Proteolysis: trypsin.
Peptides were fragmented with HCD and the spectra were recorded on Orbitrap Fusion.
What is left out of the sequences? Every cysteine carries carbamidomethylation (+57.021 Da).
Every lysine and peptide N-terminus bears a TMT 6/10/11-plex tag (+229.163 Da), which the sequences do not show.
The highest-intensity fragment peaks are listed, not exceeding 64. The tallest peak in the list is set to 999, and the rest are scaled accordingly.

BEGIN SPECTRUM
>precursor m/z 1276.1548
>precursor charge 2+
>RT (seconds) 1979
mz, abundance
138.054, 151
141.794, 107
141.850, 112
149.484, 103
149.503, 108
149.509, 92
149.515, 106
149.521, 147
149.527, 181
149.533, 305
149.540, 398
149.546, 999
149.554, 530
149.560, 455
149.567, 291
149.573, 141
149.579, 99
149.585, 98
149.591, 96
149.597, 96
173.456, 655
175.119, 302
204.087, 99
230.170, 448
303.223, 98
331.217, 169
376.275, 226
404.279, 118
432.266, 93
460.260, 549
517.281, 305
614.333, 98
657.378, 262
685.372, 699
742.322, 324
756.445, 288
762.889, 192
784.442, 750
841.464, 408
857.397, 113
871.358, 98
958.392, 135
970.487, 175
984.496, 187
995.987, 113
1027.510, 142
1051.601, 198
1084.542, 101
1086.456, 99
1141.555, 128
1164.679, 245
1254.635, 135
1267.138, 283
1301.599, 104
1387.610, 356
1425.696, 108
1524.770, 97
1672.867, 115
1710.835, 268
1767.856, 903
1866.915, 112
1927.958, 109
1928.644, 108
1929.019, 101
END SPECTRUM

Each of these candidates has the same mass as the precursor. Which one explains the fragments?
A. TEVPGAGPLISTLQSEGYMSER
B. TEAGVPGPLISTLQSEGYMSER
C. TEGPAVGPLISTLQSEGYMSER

Chosen: C (TEGPAVGPLISTLQSEGYMSER). b and y ions matched in the spectrum: 14 for A, 14 for B and 18 for C.

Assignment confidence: very high
Labelled peaks:
1767.86 y16
784.44 b6
685.37 b5
460.26 b2
230.17 whole tag
841.46 b7
1387.61 y12
742.32 y6
517.28 b3
175.12 y1
756.45 a6
1267.14 precursor-H2O++
1710.84 y15
657.38 a5
1164.68 b10
1051.60 b9
331.22 b1
958.39 y8
1866.92 y17
1086.46 y9
871.36 y7
303.22 a1
614.33 b4
432.27 a2